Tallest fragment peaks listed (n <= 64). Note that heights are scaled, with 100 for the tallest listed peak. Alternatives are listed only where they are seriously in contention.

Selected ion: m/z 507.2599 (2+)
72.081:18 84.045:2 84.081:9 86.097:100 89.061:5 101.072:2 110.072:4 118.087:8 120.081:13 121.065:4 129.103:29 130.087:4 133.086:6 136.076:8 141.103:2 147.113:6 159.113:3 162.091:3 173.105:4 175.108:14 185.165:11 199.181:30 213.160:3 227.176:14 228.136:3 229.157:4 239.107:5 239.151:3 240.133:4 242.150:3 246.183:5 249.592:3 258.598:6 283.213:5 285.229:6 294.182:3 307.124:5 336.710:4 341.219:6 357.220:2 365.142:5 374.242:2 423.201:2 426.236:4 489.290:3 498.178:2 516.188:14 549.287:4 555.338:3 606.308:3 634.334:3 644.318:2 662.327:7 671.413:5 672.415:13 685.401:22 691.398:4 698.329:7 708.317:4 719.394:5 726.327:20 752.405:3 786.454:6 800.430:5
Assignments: [(118.087, "y1"), (175.108, "y2"), (516.188, "b5"), (258.598, "b5++"), (307.124, "b6++"), (726.327, "b7"), (498.178, "b5-H2O"), (249.592, "b5-H2O++"), (662.327, "b7-CH4SO"), (708.317, "b7-H2O"), (698.329, "a7"), (72.081, "immonium V"), (86.097, "immonium L/I"), (110.072, "immonium H")]
Interpretation: HSM[+15.9949]SGPLIGV
Probability correct: 99%
Not ruled out: -
Molecular formula: C43H72N12O14S; Calculated mass: 1012.5012 Da; Mass error: +4.0 ppm; Explained intensity: 41%; From protein: Unhealthy ribosome biogenesis protein 2 homolog (URB2, Q14146); Taxon: Homo sapiens; Precursor neutral mass: 1012.505 Da; Stretches of unproven order: H1-G5

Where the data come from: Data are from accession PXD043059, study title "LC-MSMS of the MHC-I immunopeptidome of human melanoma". The analysed material came from Homo sapiens. Conditions of this sample: extract: MHC class I immunoprecipitated peptides. Protease treatment was omitted before the peptides were measured. The mass spectrometer used for acquisition was orbitrap.